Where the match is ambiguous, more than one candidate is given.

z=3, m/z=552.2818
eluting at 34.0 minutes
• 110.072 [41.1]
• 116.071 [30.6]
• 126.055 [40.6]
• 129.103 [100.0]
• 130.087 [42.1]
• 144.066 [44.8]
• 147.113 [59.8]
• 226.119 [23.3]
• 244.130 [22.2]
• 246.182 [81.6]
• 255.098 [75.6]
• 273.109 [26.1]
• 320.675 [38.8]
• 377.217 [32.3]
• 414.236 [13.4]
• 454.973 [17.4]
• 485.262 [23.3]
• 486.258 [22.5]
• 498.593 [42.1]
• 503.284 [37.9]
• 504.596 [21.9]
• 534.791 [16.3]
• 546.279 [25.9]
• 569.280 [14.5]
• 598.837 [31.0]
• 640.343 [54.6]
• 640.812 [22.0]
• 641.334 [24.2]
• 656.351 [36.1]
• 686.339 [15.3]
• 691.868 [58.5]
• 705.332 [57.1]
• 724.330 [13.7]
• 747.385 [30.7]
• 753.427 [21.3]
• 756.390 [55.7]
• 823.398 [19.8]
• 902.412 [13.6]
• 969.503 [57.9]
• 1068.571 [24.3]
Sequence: (+42.01)-TEADKVSELHQEVK
Match confidence: near certain, 99%
PTMs: acetylation on the N-terminus; Elemental formula: C70H115N19O27; Monoisotopic mass: 1653.8210 Da; Error: +1.6 ppm; Matched intensity: 85%; Bond coverage: 12 of 13; Source protein: Protein kinase C and casein kinase substrate in neurons protein 1 (PACSIN1, Q9BY11); Residues: 89-102; Protein's organism: Homo sapiens; Measured neutral mass: 1653.824 Da; Order not fixed by the main ion series: S7-E8
Interpreted peaks: H immonium at 110.072, a1 at 116.071, y1-H2O at 129.103, y1-NH3 at 130.087, b1 at 144.066, y1 at 147.113, DK internal at 244.130, y2 at 246.182, b2-H2O at 255.098, b2 at 273.109, y5^2 at 320.675, y6^2 at 377.217, ADKV internal at 414.236, y4-NH3 at 486.258, y4 at 503.284, y13^3 at 504.596, y9^2 at 534.791, p-H2O^3 at 546.279, y10^2 at 598.837, y5 at 640.343, b11^2 at 640.812, y11^2 at 656.351, b6 at 686.339, y12^2 at 691.868, b12^2 at 705.332, y13-H2O^2 at 747.385, y6 at 753.427, y13^2 at 756.390, b8 at 902.412, y8 at 969.503, y9 at 1068.571

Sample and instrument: Biological source: Homo sapiens. Peptides were fragmented with HCD.